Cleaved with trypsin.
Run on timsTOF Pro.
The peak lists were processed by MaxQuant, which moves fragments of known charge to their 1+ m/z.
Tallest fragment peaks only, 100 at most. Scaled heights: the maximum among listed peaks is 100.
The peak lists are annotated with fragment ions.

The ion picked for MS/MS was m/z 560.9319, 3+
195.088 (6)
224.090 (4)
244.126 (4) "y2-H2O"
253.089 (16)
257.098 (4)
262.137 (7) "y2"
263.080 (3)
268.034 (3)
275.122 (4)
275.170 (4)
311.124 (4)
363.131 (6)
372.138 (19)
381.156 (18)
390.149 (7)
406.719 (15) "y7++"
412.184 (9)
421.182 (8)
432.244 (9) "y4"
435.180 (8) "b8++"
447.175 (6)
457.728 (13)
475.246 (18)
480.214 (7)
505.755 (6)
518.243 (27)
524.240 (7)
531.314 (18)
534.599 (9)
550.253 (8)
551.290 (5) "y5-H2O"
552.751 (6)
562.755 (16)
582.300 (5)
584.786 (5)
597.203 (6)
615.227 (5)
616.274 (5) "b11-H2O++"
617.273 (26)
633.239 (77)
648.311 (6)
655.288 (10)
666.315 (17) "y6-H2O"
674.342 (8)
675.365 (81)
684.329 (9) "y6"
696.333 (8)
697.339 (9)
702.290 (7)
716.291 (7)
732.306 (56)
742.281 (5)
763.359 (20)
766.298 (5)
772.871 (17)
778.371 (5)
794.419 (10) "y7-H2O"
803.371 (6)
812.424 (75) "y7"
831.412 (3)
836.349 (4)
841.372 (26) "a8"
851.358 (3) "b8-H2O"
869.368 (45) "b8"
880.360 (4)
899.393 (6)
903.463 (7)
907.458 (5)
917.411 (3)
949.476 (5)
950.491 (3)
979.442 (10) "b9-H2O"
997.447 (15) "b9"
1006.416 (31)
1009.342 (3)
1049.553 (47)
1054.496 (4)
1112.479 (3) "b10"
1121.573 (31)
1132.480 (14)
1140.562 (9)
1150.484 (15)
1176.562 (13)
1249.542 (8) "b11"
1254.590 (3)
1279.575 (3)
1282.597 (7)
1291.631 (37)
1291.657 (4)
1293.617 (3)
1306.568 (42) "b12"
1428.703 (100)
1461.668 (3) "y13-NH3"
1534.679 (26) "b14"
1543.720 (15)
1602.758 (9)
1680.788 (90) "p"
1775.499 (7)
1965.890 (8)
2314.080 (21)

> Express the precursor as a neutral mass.
1679.774 Da. Working: subtract the proton mass 1.00728 from the m/z, then multiply by 3.

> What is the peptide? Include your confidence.
1. SDESEHIAKDHGLDK	99%

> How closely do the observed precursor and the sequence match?
The mass error is -0.7 ppm, as the calculated m/z is 560.9323.

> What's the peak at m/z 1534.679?
The ion b14 gives the peak at m/z 1534.679; it corresponds to the first 14 residues (SDESEHIAKDHGLD), charge 1+.

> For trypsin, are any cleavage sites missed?
Number missed: 1, directly after K9.